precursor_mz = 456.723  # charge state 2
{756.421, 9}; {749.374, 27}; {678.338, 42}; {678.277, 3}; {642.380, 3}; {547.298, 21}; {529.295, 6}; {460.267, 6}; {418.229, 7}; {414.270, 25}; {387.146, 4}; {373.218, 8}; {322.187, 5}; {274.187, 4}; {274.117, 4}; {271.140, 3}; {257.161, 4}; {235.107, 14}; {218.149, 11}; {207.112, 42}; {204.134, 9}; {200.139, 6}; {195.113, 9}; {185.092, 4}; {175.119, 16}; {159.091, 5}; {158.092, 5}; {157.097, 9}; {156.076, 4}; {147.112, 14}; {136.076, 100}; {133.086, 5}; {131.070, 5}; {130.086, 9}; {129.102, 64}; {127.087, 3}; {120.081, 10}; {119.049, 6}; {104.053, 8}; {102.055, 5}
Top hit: YAMSWVR
How sure: 99%
Elemental formula: C42H61N11O10S
Calculated monoisotopic mass: 911.4324 Da
Observed mass: 911.431 Da
Stretches of unproven order: none
Fragment matches:
m/z 104.053: M immonium
m/z 136.076: Y immonium
m/z 158.092: y1-NH3
m/z 159.091: W immonium
m/z 175.119: y1
m/z 207.112: a2
m/z 235.107: b2
m/z 257.161: y2-NH3
m/z 274.117: int(SW)
m/z 274.187: y2
m/z 460.267: y3
m/z 547.298: y4
m/z 678.338: y5
m/z 749.374: y6
Looks chimeric with: GVNLDPLGK [z=2] - y1 147.112, b2 157.097, y2 204.134, b3 271.140, y4 414.270, y5 529.295, y6 642.380, y7 756.421

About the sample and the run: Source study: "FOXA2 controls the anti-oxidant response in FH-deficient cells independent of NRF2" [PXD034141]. In terms of species, the sample is from Mus musculus. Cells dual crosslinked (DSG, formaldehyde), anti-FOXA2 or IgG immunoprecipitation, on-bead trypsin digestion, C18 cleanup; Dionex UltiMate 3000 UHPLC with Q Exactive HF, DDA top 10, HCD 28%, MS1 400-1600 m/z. Sample details: strain: Fh1fl/fl cell line; material: cells; genotype: wild type (Fh1 floxed); treatment: normal IgG pull-down; time: 48 hours culture; extract: RIME immunoprecipitation, on-bead tryptic digest. The peptides result from digestion with trypsin. Setup: Q Exactive HF, HCD.